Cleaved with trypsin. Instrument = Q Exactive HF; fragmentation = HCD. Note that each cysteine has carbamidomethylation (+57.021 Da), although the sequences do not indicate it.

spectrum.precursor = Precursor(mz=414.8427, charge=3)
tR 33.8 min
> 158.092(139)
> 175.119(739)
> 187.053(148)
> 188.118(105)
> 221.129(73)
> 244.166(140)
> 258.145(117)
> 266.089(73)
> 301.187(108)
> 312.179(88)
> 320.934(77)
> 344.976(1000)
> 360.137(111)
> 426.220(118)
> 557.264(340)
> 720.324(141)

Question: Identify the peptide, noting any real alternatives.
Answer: CAQYYMNHR (0.99)

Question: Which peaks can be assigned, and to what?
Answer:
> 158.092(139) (y1-NH3)
> 175.119(739) (y1)
> 187.053(148) (unassigned)
> 188.118(105) (unassigned)
> 221.129(73) (unassigned)
> 244.166(140) (unassigned)
> 258.145(117) (unassigned)
> 266.089(73) (unassigned)
> 301.187(108) (unassigned)
> 312.179(88) (y2)
> 320.934(77) (unassigned)
> 344.976(1000) (unassigned)
> 360.137(111) (b3)
> 426.220(118) (y3)
> 557.264(340) (y4)
> 720.324(141) (y5)

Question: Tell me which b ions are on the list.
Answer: b3.

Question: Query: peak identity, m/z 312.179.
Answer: The identity of the m/z 312.179 peak is y2: the last 2 residues (HR), charge 1+.

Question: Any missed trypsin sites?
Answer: No, none.

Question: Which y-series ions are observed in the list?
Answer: y1, y2, y3, y4 and y5.